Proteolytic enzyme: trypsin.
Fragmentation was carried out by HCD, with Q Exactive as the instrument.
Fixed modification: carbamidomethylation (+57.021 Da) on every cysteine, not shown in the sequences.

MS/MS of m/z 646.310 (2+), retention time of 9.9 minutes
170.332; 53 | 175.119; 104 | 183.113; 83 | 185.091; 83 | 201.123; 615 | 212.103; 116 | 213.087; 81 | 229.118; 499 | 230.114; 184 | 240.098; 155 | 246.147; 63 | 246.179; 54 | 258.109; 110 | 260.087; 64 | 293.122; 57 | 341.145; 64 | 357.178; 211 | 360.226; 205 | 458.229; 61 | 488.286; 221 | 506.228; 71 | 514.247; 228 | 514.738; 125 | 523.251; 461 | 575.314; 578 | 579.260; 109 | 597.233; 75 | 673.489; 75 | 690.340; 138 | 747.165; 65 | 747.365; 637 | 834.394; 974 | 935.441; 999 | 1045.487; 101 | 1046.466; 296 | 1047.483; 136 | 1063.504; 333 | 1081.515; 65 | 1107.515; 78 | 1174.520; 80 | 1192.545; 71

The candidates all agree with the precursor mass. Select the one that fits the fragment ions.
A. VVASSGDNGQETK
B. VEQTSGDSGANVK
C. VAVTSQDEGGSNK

B.

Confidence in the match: 99%
What each peak is: 201.123: a2 | 212.103: internal QT-H2O | 229.118: b2 | 230.114: internal QT | 240.098: internal EQ-H2O | 246.179: y2 | 258.109: internal EQ | 260.087: internal SGD | 357.178: b3 | 360.226: y3 | 458.229: b4 | 488.286: y5 | 523.251: y11-H2O 2+ | 575.314: y6 | 690.340: y7 | 747.365: y8 | 834.394: y9 | 935.441: y10 | 1045.487: y11-H2O | 1046.466: y11-NH3 | 1063.504: y11 | 1174.520: y12-H2O | 1192.545: y12